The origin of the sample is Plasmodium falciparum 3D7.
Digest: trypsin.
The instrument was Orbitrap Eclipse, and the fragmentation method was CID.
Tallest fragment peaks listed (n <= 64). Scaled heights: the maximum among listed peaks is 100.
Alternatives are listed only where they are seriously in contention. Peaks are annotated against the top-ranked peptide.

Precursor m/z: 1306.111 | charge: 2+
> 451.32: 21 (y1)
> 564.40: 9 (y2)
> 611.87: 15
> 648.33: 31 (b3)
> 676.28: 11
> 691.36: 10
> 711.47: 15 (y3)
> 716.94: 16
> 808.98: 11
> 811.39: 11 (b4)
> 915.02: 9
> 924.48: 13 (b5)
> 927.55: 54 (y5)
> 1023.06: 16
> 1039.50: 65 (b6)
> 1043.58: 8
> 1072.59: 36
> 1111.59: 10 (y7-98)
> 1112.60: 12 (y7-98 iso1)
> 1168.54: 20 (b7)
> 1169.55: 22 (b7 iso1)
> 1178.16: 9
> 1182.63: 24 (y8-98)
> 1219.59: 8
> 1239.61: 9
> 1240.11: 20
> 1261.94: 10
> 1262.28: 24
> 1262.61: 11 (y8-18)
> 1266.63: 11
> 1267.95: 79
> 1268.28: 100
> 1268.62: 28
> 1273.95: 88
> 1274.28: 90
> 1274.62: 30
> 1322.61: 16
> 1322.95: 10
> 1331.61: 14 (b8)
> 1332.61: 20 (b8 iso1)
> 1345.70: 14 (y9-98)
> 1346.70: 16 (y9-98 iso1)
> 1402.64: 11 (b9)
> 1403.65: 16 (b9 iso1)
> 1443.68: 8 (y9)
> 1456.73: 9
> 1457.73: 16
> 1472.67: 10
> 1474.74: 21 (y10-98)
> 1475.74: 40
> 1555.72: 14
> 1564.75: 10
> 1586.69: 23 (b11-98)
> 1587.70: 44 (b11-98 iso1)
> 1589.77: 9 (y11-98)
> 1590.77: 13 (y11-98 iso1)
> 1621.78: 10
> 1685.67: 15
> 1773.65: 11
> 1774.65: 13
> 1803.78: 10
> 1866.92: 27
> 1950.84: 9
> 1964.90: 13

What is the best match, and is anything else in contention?
(tmtpro)-NNDYLDEYAS(ph)DSEFLK(tmtpro) (prob. 98%)

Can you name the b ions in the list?
b3, b4, b5, b6, b7, b8 and b9.

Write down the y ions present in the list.
y1, y2, y3, y5 and y9.

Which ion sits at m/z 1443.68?
Identity of m/z 1443.68: y9 - the last 9 residues (YASDSEFLK), charge 1+.